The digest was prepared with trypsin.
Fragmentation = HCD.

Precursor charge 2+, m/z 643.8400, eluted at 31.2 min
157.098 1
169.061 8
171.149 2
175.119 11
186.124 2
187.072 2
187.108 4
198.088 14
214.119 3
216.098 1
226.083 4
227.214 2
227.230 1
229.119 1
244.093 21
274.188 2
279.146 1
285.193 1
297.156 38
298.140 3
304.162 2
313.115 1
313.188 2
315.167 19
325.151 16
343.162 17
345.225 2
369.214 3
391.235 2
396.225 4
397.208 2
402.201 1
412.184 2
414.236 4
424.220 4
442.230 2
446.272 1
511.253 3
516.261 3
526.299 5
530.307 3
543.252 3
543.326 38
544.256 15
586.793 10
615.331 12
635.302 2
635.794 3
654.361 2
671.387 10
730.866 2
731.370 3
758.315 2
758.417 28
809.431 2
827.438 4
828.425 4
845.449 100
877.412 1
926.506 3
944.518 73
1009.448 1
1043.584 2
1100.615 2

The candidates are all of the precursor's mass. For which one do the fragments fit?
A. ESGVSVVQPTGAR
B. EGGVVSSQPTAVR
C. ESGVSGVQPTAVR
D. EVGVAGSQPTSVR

B fits best.

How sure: confident
Marked peaks:
157.098 int(GV)
169.061 b2-H2O
175.119 y1
187.072 b2
187.108 int(VS)
214.119 int(GGV)
216.098 a3
226.083 b3-H2O
244.093 b3
274.188 y2
313.188 int(GGVV)
315.167 a4
325.151 b4-H2O
343.162 b4
345.225 y3
369.214 int(PTAV)
402.201 int(VSSQ)
414.236 a5
424.220 b5-H2O
442.230 b5
446.272 y4
511.253 b6-H2O
526.299 y5-NH3
543.326 y5
654.361 y6-NH3
671.387 y6
758.417 y7
827.438 y8-H2O
828.425 y8-NH3
845.449 y8
926.506 y9-H2O
944.518 y9
1043.584 y10
1100.615 y11